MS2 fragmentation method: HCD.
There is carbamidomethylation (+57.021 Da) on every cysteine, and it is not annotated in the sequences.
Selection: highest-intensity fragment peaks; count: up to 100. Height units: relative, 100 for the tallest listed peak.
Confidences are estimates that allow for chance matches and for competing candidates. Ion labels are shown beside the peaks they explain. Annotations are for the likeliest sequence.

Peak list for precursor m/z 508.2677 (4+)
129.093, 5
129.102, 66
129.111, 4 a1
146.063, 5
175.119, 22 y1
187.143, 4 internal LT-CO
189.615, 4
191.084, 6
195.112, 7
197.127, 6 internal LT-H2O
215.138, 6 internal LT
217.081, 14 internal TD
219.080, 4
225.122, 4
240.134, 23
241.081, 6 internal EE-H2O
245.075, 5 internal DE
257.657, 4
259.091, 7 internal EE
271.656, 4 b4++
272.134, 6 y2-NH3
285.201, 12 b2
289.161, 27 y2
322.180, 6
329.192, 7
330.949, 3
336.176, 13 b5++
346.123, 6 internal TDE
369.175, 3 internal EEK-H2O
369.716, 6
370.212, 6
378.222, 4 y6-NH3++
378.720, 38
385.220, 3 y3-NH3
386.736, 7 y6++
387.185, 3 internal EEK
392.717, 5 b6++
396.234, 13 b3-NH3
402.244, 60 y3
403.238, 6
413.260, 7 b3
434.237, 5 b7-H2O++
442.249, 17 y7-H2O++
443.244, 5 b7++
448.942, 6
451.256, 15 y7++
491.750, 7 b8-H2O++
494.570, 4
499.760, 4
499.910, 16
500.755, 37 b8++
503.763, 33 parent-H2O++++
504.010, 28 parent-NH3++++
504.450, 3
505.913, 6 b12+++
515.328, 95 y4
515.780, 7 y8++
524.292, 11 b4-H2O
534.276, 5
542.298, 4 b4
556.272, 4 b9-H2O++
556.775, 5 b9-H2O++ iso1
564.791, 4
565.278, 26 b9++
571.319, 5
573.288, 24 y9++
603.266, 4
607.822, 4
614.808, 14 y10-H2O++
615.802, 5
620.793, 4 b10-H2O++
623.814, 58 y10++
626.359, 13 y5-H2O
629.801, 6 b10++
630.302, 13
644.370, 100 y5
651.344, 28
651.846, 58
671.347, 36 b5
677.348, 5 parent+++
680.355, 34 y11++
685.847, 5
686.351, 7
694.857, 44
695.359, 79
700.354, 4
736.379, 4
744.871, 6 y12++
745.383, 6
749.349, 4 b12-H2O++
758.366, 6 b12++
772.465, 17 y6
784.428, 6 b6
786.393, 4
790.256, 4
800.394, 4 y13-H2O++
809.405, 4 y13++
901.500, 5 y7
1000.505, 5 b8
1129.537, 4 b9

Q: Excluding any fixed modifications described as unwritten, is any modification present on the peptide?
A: None.

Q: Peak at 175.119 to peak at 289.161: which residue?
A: Gap of 114.042 observed, consistent with residue mass 114.043 for asparagine (N).

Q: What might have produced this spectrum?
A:
1. RKQEELTDEEKEIINR - almost certain

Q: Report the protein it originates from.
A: Rabphilin-3A (RPH3A, Q9Y2J0), residues 45 to 60.

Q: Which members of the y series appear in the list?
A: y1, y2, y3, y4, y5, y6, y7, y8, y9, y10, y11, y12 and y13.

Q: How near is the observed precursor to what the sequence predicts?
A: theoretical_mz=508.2683; error=-1.1 ppm.